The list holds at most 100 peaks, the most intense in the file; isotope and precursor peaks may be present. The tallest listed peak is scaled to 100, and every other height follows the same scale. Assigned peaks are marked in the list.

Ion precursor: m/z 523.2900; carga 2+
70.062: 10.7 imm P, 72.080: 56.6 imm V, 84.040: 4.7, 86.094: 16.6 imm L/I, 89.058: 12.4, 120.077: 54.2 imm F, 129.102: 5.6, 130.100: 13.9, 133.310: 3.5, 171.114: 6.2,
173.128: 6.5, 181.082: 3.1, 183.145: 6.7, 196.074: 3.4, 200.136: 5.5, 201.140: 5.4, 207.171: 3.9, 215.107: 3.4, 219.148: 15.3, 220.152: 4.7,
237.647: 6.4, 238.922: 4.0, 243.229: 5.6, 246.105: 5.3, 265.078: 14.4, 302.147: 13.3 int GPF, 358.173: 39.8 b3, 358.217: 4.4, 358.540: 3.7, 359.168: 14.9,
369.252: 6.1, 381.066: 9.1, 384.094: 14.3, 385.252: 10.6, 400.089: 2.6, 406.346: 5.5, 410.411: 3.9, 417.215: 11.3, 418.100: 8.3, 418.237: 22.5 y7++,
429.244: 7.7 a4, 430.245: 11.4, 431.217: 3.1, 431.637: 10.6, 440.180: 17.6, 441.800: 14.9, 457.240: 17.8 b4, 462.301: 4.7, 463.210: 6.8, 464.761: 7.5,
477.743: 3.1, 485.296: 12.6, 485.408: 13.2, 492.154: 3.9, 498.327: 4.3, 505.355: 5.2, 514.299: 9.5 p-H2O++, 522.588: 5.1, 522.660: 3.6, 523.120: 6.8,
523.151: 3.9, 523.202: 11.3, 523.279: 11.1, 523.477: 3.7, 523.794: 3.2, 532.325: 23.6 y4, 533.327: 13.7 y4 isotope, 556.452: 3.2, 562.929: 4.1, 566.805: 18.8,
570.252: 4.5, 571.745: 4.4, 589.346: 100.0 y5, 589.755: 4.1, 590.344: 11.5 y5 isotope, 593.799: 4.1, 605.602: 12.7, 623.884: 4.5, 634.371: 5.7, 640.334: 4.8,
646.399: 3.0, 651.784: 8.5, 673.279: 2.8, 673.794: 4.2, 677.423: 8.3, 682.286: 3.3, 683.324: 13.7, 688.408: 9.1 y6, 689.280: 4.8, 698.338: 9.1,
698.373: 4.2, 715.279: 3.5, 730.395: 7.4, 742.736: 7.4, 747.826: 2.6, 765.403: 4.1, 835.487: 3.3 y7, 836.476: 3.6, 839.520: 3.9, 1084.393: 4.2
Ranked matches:
1) [Gln->pyro-Glu]-QVFVGPFLR (50%)
2) something unlisted (50%)
Observed mass: 1044.565 Da

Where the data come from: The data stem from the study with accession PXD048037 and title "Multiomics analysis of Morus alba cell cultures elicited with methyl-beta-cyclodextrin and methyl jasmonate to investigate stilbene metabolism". Sample species: Morus alba. Morus alba cell suspension cultures were elicited with methyl-beta-cyclodextrin plus methyl jasmonate to study stilbene biosynthesis. Elicited and control cultures were sampled over a time course, and label-free proteomics was run at 24, 48 and 72 hours alongside RNA-seq used to reannotate the genome. The sample: material: suspension culture cells; extract: total protein, phenol extraction, tryptic digest. Protein digestion was performed with trypsin. The instrument was 6550 iFunnel Q-TOF LC/MS, and the fragmentation method was CID.